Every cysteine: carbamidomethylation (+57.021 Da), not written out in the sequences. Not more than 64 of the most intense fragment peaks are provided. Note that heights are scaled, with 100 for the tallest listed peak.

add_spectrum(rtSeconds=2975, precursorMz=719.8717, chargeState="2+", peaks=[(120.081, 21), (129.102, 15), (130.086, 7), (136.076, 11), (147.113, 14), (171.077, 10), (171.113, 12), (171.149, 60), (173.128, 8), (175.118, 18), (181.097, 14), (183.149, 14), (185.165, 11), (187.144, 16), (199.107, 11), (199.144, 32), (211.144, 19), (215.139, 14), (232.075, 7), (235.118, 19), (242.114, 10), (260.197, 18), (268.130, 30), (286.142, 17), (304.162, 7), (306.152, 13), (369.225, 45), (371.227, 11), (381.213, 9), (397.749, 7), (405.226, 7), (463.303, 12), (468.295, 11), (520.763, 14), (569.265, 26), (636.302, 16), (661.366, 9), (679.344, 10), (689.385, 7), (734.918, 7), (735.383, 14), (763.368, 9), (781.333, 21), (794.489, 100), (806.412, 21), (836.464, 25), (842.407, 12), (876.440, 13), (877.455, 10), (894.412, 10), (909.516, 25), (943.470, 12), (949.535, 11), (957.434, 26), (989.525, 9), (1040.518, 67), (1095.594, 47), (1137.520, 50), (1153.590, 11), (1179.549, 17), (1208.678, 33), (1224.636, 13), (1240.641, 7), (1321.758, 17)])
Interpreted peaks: 129.102 (y1-H2O), 130.086 (y1-NH3), 147.113 (y1), 171.113 (a2), 181.097 (b2-H2O), 199.107 (b2), 260.197 (y2), 268.130 (b3-H2O), 286.142 (b3), 381.213 (b4-H2O), 405.226 (PHAV internal), 520.763 (y9 2+), 636.302 (y5), 735.383 (y6), 806.412 (y7), 943.470 (y8), 1040.518 (y9), 1153.590 (y10), 1179.549 (b11), 1240.641 (y11)
Best match: PTSLPHAVTCDIK (secure, 98%)
Mods: only the fixed ones
Chemical formula: C62H103N17O20S
Calculated mass: 1437.7286 Da
Precursor mass error: +0.2 ppm
Share of listed intensity explained: 28%
Backbone bonds with an ion: 9 of 12
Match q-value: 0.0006
Protein's organism: Mus musculus
Observed mass: 1437.729 Da
Cleavage: one end was not made by the enzyme

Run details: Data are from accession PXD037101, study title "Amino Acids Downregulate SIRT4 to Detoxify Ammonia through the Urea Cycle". The analysed material came from Mus musculus. Sample conditions: material: liver; extract: carbamyl-lysine peptide immunoenrichment. Digest: trypsin. MS2 spectra: HCD, acquired on Orbitrap Fusion Lumos.